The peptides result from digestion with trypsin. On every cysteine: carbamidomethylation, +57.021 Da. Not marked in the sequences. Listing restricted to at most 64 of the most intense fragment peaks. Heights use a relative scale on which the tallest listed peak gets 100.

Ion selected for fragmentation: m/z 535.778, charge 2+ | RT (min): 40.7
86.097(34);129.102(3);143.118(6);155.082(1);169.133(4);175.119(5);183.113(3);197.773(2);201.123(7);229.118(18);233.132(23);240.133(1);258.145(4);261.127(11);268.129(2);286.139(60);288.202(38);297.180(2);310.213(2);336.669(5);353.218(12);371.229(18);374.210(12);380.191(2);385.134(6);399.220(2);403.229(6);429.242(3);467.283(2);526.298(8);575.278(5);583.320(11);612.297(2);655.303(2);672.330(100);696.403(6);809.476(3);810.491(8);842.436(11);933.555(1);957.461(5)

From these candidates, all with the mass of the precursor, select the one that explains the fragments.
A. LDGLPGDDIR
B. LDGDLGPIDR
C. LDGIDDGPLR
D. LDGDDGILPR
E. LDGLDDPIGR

LDGLPGDDIR, listed as A.

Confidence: secure
Ion assignments: L/I immonium at 86.097; int(PG) at 155.082; y1 at 175.119; a2 at 201.123; b2 at 229.118; a3 at 258.145; b3-H2O at 268.129; b3 at 286.139; y2 at 288.202; y6^2+ at 336.669; a4 at 371.229; int(PGDD) at 385.134; b4 at 399.220; y3 at 403.229; y5 at 575.278; y6-NH3 at 655.303; y6 at 672.330; y8 at 842.436; y9 at 957.461
Likely co-fragmented peptide: M[Oxidation]ILIGPPGAGK (2+), giving b2 at 261.127; b3 at 374.210; y5 at 429.242; y6 at 526.298; y7 at 583.320; y8 at 696.403